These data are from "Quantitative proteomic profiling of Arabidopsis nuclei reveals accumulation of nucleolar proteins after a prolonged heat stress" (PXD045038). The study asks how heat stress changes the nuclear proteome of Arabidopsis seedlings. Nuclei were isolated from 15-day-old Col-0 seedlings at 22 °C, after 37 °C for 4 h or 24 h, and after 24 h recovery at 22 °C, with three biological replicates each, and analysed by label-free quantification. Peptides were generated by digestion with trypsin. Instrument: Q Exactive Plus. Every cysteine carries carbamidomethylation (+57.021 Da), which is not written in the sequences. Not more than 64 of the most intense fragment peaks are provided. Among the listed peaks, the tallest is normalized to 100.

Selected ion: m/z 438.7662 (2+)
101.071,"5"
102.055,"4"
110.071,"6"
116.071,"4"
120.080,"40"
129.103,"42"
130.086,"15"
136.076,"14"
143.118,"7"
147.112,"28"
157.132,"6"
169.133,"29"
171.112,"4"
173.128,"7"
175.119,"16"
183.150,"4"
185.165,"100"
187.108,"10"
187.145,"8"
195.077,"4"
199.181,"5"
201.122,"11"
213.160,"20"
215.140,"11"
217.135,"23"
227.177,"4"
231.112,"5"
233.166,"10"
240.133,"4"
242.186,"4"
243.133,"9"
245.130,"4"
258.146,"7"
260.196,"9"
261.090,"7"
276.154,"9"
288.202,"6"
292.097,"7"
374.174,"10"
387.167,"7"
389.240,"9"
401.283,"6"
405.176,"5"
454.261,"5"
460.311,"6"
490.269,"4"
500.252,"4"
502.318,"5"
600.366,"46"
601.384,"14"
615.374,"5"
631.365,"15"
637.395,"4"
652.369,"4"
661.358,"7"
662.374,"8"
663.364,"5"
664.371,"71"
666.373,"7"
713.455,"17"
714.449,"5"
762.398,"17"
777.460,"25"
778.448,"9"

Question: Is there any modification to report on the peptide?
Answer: Yes. Mods: oxidation on M4.

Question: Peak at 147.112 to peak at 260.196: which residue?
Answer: For a gap of 113.084, the match is leucine or isoleucine (L/I), with residue mass 113.084.

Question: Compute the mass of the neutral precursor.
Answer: Neutral mass = 2 × (m/z − 1.00728) = 875.518 Da.

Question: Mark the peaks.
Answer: y(1)-H2O (129.103); y(1)-NH3 (130.086); y(1) (147.112); a(2) (185.165); b(2) (213.160); a(3) (242.186); y(2) (260.196); int. GM[+15.9949]S (292.097); y(4) (460.311); y(6) (664.371); y(7)-CH4SO (713.455); y(7) (777.460)

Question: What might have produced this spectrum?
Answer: VLGM[+15.9949]SLLK - firm

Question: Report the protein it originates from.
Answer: Lactoylglutathione lyase (At1g08110, Q8H0V3), residues 48 to 55 (not unique: other genes encoding it, 4).

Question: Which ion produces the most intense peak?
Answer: Peak m/z 185.165 -> a(2): the first 2 residues (VL), charge 1+, minus CO.

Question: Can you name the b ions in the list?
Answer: b2.

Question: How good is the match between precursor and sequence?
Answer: The deviation from the calculated m/z of 438.7648 is +3.2 ppm.